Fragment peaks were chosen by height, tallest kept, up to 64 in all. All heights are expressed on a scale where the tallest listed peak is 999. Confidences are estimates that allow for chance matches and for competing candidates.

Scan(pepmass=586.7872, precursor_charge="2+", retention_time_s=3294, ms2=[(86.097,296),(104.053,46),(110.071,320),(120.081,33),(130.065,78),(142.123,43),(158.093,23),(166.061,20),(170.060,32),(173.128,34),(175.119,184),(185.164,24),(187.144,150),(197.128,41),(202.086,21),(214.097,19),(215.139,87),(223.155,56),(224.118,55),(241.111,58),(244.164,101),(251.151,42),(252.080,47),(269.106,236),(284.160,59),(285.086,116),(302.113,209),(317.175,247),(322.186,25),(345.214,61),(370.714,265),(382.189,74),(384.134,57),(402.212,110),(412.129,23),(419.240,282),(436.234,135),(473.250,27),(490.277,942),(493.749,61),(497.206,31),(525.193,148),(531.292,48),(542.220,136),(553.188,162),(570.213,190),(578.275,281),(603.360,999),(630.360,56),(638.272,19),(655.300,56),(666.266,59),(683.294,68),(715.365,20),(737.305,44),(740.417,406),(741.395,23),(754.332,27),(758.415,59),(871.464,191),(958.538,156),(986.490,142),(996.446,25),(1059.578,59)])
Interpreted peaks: 603.36 y5, 490.28 y4, 740.42 y6, 110.07 immonium H, 86.10 immonium L/I, 419.24 y3, 578.28 p-NH3^2+, 370.71 y6^2+, 269.11 internal MH, 302.11 b2, 871.46 y7, 570.21 b4, 175.12 y1, 986.49 y8, 542.22 a4, 436.23 y7^2+, 402.21 y3-NH3, 382.19 internal MHI, 683.29 b5, 493.75 y8^2+, 241.11 internal MH-CO, 384.13 internal DMH, 223.16 internal HI-CO, 655.30 a5, 104.05 immonium M, 251.15 internal HI, 120.08 immonium F, 754.33 b6, 473.25 y4-NH3, 322.19 y2, 158.09 y1-NH3
Candidate peptides:
1. WDMHIAPFR	confident
Monoisotopic mass: 1171.5597 Da
Matched intensity: 73%
Backbone bonds with an ion: 8 of 8
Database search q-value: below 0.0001
Source protein: Multicopper oxidase (SMACR_03042, A0A8S8ZTW7)
Location: 533-541
Species: Sordaria macrospora
Measured neutral mass: 1171.560 Da
Residues whose order the peaks leave open: none
Likely interfering peptide: ITSLQVWTPK [z=2] - 215.14 b2, 244.16 y2, 345.21 y3, 531.29 y4, 630.36 y5, 758.42 y6, 958.54 y8, 1059.58 y9

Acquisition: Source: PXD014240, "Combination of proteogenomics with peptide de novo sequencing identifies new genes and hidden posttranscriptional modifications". Organism(s): Sordaria macrospora. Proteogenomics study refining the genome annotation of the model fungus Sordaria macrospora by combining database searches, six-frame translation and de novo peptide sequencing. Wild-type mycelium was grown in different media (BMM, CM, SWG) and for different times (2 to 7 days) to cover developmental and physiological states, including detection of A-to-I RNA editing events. Sample details: strain: R19027 (wild type); genotype: wild type; genome: PRJNA391581; material: mycelium; time: 7 days; medium: BMM liquid medium; method: trypsin digestion, pH 8. The digestion used trypsin.